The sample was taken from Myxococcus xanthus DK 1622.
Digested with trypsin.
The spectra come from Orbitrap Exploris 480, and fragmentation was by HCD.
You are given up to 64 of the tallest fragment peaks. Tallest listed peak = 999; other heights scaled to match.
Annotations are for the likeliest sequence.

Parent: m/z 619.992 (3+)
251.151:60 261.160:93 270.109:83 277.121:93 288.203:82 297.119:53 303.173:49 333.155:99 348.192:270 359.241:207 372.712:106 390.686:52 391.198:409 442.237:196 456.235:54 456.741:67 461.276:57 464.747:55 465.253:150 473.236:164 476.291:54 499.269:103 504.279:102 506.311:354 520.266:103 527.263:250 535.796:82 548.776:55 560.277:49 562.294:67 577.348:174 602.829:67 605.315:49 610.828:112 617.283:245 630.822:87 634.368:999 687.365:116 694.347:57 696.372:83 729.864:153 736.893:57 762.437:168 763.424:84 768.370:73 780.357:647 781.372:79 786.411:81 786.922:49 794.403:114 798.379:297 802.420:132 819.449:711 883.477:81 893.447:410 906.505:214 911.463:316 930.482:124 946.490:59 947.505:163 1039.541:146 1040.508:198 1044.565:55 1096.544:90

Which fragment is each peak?
251.151 [LH internal]; 277.121 [b2]; 288.203 [y2]; 359.241 [y3]; 390.686 [b7-H2O²⁺]; 456.235 [b8²⁺]; 499.269 [a4]; 506.311 [y4]; 520.266 [b9²⁺]; 527.263 [b4]; 548.776 [b10²⁺]; 577.348 [y5]; 634.368 [y6]; 798.379 [b7]; 802.420 [y8-NH3]; 819.449 [y8]; 893.447 [b8-H2O]; 911.463 [b8]; 930.482 [y9-NH3]; 947.505 [y9]; 1096.544 [b10]

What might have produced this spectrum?
FELHPSSIQGQGAFAIR - near certain, 99%

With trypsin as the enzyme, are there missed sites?
No site was missed.